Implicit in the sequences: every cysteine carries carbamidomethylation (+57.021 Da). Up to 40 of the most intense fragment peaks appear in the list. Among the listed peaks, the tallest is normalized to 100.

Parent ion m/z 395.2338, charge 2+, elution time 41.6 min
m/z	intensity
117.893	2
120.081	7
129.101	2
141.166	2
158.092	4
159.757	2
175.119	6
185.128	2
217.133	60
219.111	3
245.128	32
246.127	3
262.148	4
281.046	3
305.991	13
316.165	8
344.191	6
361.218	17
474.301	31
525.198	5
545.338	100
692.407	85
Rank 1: PFAIVSR, probability 99%
PTMs: none; Formula: C37H60N10O9; Calculated monoisotopic mass: 788.4545 Da; Matched intensity: 92%
Assignments: y5 545.34, y6 692.41, a2 217.13, b2 245.13, y4 474.30, y3 361.22, b3 316.17, immonium F 120.08, y1 175.12, y3-NH3 344.19, y1-NH3 158.09, y2 262.15, int(FA) 219.11, int(AI) 185.13

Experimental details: Sample origin: Homo sapiens. Spectra were acquired by HCD fragmentation.